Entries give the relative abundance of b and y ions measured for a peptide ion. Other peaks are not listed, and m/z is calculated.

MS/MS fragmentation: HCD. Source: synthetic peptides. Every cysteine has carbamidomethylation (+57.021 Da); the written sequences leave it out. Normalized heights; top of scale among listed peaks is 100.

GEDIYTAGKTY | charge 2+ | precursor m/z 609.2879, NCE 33
302.10 = 100 [b3]; 187.07 = 35 [b2]; 803.39 = 31 [y7]; 640.33 = 27 [y6]; 468.25 = 19 [y4]; 539.28 = 19 [y5]; 283.13 = 14 [y2]; 182.08 = 13 [y1]; 411.22 = 10 [y3]; 415.18 = 8 [b4]
1031.50 = 4 [y9]; 916.48 = 3 [y8]; 1036.49 = 2 [b10]; 578.25 = 2 [b5]; 679.29 = 1 [b6]; 402.20 = 1 [y7 2+]; 750.33 = 1 [b7]; 518.75 = 1 [b10 2+]; 807.35 = 1 [b8]

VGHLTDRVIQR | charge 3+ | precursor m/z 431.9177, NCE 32
500.80 = 100 [y8 2+]; 597.84 = 50 [y10 2+]; 444.26 = 40 [y7 2+]; 336.22 = 19 [y5 2+]; 569.33 = 17 [y9 2+]; 175.12 = 13 [y1]; 294.16 = 11 [b3]; 515.33 = 6 [y4]; 416.26 = 6 [y3]; 303.18 = 3 [y2]
393.73 = 3 [y6 2+]; 157.10 = 3 [b2]; 312.16 = 2 [b6 2+]; 671.43 = 1 [y5]; 560.32 = 1 [b10 2+]; 390.21 = 1 [b7 2+]; 407.24 = 1 [b4]; 623.31 = 1 [b6]; 439.75 = 1 [b8 2+]; 208.63 = 1 [y3 2+]
508.29 = 1 [b5]; 887.51 = 1 [y7]

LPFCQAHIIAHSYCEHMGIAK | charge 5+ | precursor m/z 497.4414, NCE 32
147.11 = 100 [y1]; 709.33 = 92 [y18 3+]; 427.70 = 51 [b7 2+]; 598.27 = 51 [y10 2+]; 218.15 = 49 [y2]; 388.26 = 45 [y4]; 666.79 = 44 [y11 2+]; 519.30 = 39 [y5]; 758.35 = 31 [y19 3+]; 1195.52 = 30 [y10]
702.31 = 29 [y12 2+]; 945.43 = 28 [y8]; 484.24 = 28 [b8 2+]; 758.86 = 27 [y13 2+]; 883.93 = 25 [y15 2+]; 444.87 = 22 [y11 3+]; 815.40 = 22 [y14 2+]; 1108.49 = 22 [y9]; 589.62 = 17 [y15 3+]; 211.14 = 17 [b2]
785.40 = 17 [y7]; 919.45 = 14 [y16 2+]; 656.35 = 14 [y6]; 854.40 = 14 [b7]; 473.22 = 14 [y8 2+]; 554.75 = 13 [y9 2+]; 506.24 = 13 [y13 3+]; 328.68 = 12 [y6 2+]; 1185.55 = 11 [y20 2+]